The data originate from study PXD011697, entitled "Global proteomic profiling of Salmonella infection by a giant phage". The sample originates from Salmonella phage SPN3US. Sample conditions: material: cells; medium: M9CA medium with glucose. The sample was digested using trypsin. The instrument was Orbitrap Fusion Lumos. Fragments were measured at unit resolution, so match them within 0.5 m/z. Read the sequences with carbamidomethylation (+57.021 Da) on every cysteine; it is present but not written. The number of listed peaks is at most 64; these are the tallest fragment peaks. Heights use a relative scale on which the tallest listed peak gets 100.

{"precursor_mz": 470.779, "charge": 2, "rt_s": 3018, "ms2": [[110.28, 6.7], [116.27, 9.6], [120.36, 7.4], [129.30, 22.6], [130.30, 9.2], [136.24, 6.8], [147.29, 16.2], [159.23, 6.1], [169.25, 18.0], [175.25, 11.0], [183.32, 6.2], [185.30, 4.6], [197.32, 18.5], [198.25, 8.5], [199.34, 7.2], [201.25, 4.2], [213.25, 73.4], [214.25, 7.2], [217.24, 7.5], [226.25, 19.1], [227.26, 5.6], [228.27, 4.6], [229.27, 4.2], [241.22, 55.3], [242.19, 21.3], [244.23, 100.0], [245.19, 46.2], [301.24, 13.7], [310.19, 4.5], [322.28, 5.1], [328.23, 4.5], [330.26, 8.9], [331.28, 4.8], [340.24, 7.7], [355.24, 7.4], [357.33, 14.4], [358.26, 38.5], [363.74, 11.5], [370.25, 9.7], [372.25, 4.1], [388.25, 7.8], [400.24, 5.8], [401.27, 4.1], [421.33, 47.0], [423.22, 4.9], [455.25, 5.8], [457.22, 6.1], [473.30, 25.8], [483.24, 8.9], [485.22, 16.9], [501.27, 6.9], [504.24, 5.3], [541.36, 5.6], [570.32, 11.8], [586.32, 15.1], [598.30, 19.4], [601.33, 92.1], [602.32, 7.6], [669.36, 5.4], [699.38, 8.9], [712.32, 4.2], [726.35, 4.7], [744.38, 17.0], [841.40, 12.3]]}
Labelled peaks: 147.29 is y1+ +K; 244.23 is y2+ +P; 357.33 is y3+ +I; 504.24 is y4+ +F; 601.33 is y5+ +P; 301.24 is y5++; 744.38 is y6+ +E(me); 841.40 is y7+ +P; 421.33 is y7++; 197.32 is b2+ +VP; 129.30 is y1-H2O+; 226.25 is y2-H2O+; 322.28 is b3-H2O+; 169.25 is a2+; 602.32 is y5+ isotope
First choice: VPE(me)PFIPK 90%
Chemical formula: C47H73N9O11 | Theoretical neutral mass: 939.5430 Da | Matched intensity: 41% | Bond coverage: 7 of 7 | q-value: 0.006 | Neutral mass: 939.543 Da